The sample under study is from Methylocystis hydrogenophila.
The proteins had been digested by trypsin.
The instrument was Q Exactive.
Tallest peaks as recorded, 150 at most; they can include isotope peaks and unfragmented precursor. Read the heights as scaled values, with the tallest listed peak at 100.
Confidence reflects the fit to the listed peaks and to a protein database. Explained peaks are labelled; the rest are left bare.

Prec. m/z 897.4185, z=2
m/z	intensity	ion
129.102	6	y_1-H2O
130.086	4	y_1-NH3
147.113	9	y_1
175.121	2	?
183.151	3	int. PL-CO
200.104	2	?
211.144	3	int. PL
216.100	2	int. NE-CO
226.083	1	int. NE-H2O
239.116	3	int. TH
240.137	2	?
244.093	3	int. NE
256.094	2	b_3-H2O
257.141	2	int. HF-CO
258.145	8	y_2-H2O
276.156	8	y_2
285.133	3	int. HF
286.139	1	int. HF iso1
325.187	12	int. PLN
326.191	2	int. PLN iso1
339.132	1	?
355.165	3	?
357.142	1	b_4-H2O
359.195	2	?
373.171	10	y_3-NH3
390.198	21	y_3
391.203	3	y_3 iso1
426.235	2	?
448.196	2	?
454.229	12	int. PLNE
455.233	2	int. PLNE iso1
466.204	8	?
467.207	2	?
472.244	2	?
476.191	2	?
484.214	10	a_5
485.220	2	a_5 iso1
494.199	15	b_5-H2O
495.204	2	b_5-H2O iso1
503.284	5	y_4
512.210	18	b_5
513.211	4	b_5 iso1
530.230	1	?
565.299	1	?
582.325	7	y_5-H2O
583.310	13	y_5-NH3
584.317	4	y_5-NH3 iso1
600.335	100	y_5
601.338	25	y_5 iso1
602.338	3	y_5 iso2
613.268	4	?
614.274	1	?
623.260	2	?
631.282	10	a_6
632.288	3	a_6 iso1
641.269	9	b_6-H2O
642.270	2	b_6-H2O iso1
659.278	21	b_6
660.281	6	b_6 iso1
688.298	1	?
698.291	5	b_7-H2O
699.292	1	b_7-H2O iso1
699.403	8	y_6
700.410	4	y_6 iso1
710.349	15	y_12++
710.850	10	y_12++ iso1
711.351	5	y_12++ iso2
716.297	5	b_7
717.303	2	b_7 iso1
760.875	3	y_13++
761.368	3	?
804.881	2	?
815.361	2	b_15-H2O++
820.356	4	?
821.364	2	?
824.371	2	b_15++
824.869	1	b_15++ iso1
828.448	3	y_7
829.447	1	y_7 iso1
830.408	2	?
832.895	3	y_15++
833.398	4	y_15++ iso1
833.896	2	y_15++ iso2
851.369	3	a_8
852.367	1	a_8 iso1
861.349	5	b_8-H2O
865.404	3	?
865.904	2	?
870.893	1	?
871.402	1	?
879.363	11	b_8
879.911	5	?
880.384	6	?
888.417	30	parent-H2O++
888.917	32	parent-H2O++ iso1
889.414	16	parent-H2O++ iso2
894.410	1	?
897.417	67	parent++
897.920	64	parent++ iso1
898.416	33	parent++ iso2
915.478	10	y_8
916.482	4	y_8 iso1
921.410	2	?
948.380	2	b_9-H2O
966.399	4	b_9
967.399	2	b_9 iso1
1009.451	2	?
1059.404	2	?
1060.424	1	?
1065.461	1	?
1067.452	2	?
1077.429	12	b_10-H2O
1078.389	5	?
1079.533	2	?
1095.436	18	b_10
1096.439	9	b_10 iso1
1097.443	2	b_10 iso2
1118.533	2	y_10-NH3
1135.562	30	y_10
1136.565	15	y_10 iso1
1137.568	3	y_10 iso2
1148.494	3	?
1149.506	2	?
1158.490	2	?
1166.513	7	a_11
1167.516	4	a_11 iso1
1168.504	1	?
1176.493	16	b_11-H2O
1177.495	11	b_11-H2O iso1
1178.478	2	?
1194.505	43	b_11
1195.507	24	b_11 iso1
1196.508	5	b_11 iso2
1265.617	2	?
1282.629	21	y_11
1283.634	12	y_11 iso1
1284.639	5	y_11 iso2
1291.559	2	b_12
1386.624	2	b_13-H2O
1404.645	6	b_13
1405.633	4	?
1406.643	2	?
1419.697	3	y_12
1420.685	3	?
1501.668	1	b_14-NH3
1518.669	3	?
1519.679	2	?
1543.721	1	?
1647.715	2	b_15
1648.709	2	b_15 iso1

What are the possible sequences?
EGSTHFGYSEVPLNEK, high

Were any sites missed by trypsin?
Missed sites: 0.

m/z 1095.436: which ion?
mz=1095.436; ion=b_10; description=the first 10 residues (EGSTHFGYSE), charge 1+

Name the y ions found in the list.
y1, y2, y3, y4, y5, y6, y7, y8, y10, y11, y12, y13 and y15.

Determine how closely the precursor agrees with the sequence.
Computed m/z 897.4207, giving -2.4 ppm error.